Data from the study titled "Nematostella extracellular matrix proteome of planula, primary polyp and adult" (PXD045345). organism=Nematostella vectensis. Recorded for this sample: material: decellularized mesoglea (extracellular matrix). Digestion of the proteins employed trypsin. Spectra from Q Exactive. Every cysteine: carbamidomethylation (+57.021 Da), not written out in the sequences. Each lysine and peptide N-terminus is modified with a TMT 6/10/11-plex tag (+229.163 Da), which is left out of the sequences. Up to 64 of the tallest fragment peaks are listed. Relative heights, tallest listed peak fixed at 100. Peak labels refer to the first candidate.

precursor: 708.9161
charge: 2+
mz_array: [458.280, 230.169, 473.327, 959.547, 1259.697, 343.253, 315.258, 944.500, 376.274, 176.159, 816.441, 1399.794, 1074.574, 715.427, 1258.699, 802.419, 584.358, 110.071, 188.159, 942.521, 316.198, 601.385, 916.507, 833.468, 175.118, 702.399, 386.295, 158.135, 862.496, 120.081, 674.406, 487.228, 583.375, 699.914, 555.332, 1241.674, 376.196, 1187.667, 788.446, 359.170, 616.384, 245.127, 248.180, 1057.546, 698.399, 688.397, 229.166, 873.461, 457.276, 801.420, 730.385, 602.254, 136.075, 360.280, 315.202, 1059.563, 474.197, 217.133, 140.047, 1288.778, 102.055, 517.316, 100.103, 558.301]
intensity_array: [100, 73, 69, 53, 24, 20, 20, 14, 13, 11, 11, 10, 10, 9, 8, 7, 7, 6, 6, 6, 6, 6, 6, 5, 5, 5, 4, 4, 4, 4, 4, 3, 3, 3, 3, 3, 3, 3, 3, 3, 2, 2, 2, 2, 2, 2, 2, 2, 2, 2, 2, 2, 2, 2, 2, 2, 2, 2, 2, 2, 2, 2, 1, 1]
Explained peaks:
376.274: y1 +K
473.327: y2 +P
601.385: y3 +Q
715.427: y4 +N
862.496: y5 +F
959.547: y6 +P
1074.574: y7 +D
343.253: b1 +I
458.280: b2 +D
555.332: b3 +P
702.399: b4 +F
816.441: b5 +N
944.500: b6 +Q
583.375: y3-18
584.358: y3-17
698.399: y4-17
942.521: y6-17
1057.546: y7-17
315.258: a1
674.406: a4
788.446: a5
916.507: a6
699.914: precursor-18(2+)
217.133: int. PF-28
245.127: int. PF
359.170: int. PFN
474.197: int. DPFN
487.228: int. PFNQ
120.081: Imm-F
230.169: tag ion
Top candidate: IDPFNQPK
ID confidence: 99%
Calculated mass: 1415.8178 Da
Matched intensity: 76%
Taxon: Nematostella vectensis
Residues the ladder does not order: none